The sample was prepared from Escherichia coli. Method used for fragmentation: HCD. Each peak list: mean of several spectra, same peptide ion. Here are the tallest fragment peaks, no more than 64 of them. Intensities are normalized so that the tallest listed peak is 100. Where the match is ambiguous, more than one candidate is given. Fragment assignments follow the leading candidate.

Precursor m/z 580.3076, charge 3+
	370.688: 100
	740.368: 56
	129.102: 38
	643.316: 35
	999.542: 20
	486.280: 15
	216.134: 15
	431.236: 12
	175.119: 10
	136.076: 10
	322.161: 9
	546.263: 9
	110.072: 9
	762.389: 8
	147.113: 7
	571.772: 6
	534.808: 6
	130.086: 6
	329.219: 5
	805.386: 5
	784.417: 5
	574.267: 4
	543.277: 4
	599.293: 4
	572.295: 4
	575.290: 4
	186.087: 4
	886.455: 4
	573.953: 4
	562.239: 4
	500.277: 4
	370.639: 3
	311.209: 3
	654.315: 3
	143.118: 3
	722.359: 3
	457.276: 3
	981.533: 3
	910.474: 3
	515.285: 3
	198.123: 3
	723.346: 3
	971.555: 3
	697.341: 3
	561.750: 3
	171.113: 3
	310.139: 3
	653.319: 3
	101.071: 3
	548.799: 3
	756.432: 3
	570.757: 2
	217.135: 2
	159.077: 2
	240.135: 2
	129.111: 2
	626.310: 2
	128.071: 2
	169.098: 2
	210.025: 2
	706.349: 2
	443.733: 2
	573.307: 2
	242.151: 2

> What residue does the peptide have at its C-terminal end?
It is arginine (R).

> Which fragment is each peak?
[(175.119, "y1"), (431.236, "y3"), (546.263, "y4"), (643.316, "y5"), (322.161, "y5^2"), (740.368, "y6"), (370.688, "y6^2"), (910.474, "y8"), (762.389, "y13^2"), (216.134, "b2"), (329.219, "b3"), (457.276, "b4"), (886.455, "b8"), (443.733, "b8^2"), (999.542, "b9"), (500.277, "b9^2"), (548.799, "b10^2"), (722.359, "y6-H2O"), (723.346, "y6-NH3"), (697.341, "y12-NH3^2"), (198.123, "b2-H2O"), (311.209, "b3-H2O"), (981.533, "b9-H2O"), (971.555, "a9"), (143.118, "int(GI-CO)"), (171.113, "int(GI)"), (242.151, "int(IQ)"), (310.139, "int(PPD)"), (101.071, "imm. Q"), (129.111, "imm. R"), (217.135, "b2 iso1")]

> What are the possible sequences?
AK[Oxidation]IQDKEGIPPDQQR, probability 0.99

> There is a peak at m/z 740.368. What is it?
The annotation at m/z 740.368 is y6, which stands for the last 6 residues (PPDQQR), charge 1+.

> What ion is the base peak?
The ion y6^2 accounts for m/z 370.688: the last 6 residues (PPDQQR), charge 2+.